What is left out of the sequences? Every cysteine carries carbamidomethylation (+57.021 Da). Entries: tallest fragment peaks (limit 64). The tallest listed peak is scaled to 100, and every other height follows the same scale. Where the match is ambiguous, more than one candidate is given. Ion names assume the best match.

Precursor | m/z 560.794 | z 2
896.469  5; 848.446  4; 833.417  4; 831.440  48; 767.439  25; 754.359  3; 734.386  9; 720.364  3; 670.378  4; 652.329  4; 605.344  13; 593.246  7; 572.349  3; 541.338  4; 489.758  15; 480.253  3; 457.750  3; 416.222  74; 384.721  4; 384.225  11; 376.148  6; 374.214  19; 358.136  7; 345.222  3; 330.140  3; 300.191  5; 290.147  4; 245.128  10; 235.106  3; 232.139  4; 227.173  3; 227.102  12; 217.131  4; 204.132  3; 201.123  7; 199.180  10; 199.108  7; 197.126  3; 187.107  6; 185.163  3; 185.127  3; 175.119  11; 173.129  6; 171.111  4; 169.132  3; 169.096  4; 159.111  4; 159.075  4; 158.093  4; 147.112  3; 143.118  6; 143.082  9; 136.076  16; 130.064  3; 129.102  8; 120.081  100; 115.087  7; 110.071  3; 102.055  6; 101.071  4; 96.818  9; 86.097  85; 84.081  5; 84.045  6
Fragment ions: 175.119 = y1 +R, 232.139 = y2 +G, 345.222 = y3 +L, 605.344 = y5 +LM[Oxidation], 734.386 = y6 +E, 831.440 = y7 +P, 416.222 = y7++, 489.758 = y8++ +F, 143.082 = b2 +AA, 290.147 = b3 +F, 158.093 = y1-NH3, 767.439 = y7-CH4SO, 384.225 = y7-CH4SO++, 115.087 = a2, 143.118 = internal-LG-CO, 171.111 = internal-LG, 199.108 = internal-PE-CO, 227.102 = internal-PE, 245.128 = internal-FP, 374.214 = internal-LM[Oxidation]L, 84.045 = Imm-E-H2O, 86.097 = Imm-L/I, 102.055 = Imm-E, 120.081 = Imm-F
Proposed peptide: AAFPELM[Oxidation]LGR (confidence 0.99)
Molecular formula: C50H81N13O14S
Calculated monoisotopic mass: 1119.5747 Da
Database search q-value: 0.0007
Precursor neutral mass: 1119.573 Da
Residues whose order the peaks leave open: L6-M7

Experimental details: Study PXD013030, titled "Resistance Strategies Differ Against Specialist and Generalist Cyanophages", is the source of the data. Conditions of this sample: organism: Synechococcus; treatment: cyanophage infection. The proteins had been digested by trypsin. Instrument: Q Exactive (fragmentation by HCD).